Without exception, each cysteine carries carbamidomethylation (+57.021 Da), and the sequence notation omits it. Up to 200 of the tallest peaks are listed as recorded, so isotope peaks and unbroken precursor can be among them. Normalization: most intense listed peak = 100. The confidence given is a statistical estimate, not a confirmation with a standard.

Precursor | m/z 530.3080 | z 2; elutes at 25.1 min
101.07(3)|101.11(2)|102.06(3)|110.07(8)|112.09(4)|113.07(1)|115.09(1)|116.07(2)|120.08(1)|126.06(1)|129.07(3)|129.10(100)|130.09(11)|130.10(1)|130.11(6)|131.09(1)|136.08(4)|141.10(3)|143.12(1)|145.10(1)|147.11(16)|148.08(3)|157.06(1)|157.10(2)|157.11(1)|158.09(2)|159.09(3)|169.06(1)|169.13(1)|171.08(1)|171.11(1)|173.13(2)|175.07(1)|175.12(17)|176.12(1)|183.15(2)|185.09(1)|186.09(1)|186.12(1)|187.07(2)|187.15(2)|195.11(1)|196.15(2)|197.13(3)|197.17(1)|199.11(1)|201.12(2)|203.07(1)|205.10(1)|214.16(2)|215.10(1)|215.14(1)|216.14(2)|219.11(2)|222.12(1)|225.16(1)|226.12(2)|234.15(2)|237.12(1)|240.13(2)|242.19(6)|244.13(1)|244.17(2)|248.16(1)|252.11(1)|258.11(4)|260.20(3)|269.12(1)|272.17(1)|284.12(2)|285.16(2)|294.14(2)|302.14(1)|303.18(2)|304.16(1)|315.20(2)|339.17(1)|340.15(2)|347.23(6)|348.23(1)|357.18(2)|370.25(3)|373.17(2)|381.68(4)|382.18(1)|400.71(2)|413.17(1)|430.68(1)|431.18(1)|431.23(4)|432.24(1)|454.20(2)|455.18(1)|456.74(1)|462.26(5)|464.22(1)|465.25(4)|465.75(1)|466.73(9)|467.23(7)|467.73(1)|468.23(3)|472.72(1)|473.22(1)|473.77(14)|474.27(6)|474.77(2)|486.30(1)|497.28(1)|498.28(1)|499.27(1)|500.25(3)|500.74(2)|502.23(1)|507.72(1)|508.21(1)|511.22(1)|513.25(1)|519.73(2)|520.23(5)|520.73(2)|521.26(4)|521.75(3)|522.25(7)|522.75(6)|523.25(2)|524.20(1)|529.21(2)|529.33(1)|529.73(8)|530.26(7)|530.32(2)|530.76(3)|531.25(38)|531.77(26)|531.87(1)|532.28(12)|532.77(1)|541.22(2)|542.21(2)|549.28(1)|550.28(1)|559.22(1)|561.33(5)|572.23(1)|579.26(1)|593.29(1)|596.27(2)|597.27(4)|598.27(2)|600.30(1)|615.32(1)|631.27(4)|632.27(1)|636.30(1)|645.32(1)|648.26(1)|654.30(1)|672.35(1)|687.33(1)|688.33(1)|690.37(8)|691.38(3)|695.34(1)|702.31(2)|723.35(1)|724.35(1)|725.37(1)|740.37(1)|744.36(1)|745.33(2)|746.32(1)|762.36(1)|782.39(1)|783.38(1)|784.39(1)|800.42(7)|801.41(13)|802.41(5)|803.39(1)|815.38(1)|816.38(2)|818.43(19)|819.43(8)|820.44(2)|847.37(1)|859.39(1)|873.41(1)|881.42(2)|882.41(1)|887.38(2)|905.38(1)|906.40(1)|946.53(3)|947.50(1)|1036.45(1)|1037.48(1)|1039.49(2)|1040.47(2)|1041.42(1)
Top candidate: IKQEVDSIK
How sure: confident, 99%
Mods: none | Molecular formula: C46H82N12O16 | Bond coverage: 8 of 8 | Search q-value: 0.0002 | Organism: Candida albicans | Order taken from the database: none
Interpreted peaks: {"101.07": "imm Q", "101.11": "imm K", "102.06": "imm E", "129.10": "y1-H2O", "130.09": "y1-NH3", "130.11": "y1-H2O isotope", "131.09": "y1-NH3 isotope", "147.11": "y1", "225.16": "b2-NH3", "242.19": "b2", "260.20": "y2", "284.12": "internal VDS-H2O", "302.14": "internal VDS", "339.17": "internal QEV-H2O", "347.23": "y3", "348.23": "y3 isotope", "357.18": "internal QEV", "370.25": "b3", "400.71": "b7^2", "431.18": "internal EVDS", "462.26": "y4", "465.25": "y8-NH3^2", "473.77": "y8^2", "474.27": "y8^2 isotope", "474.77": "y8^2 2nd isotope", "561.33": "y5", "690.37": "y6", "691.38": "y6 isotope", "800.42": "b7", "801.41": "y7-NH3", "802.41": "y7-NH3 isotope", "818.43": "y7", "819.43": "y7 isotope", "820.44": "y7 2nd isotope", "946.53": "y8"}

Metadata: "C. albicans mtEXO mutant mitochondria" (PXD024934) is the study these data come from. The analysed material came from Candida albicans. Sample details: material: isolated mitochondria; extract: FASP trypsin digest. Proteins were proteolysed with trypsin. Spectra from LTQ Orbitrap Elite, fragmentation method HCD.